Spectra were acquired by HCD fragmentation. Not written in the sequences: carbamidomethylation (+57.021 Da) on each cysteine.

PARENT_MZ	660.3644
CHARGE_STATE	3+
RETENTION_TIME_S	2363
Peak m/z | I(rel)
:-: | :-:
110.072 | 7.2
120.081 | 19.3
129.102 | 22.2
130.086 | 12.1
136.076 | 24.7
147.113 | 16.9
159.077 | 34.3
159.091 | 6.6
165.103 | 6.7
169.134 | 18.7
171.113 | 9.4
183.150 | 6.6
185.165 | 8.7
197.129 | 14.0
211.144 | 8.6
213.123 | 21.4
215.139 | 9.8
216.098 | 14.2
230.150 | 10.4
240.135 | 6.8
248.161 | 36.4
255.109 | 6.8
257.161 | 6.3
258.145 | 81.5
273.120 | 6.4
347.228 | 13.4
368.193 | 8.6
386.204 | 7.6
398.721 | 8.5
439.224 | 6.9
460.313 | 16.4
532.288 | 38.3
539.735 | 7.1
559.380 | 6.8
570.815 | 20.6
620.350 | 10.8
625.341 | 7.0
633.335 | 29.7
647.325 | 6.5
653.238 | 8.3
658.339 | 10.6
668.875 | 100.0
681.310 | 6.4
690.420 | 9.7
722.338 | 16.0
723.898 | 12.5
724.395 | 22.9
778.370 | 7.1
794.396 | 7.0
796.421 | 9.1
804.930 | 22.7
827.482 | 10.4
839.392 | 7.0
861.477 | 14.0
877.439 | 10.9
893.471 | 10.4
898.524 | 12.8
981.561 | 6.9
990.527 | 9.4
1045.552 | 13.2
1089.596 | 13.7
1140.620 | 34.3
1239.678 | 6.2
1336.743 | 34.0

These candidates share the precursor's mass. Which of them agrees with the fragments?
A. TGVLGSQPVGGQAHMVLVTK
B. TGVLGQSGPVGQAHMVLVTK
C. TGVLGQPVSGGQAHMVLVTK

Option A: TGVLGSQPVGGQAHMVLVTK. Matched b and y ions: 18 for A, 14 for B and 14 for C.

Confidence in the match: 0.99
Peak identities:
110.072,imm(H)
129.102,y1-H2O
130.086,y1-NH3
147.113,y1
159.077,b2
169.134,PV-CO internal
171.113,LG internal
197.129,PV internal
216.098,SQ internal
230.150,a3
240.135,b3-H2O
248.161,y2
255.109,GSQ-H2O internal
258.145,b3
273.120,GSQ internal
347.228,y3
386.204,LGSQ internal
460.313,y4
559.380,y5
570.815,y11(2+)
620.350,y12(2+)
668.875,y13(2+)
690.420,y6
723.898,y14-H2O(2+)
724.395,y14-NH3(2+)
796.421,y16-NH3(2+)
804.930,y16(2+)
827.482,y7
861.477,y17(2+)
898.524,y8
1140.620,y11
1239.678,y12
1336.743,y13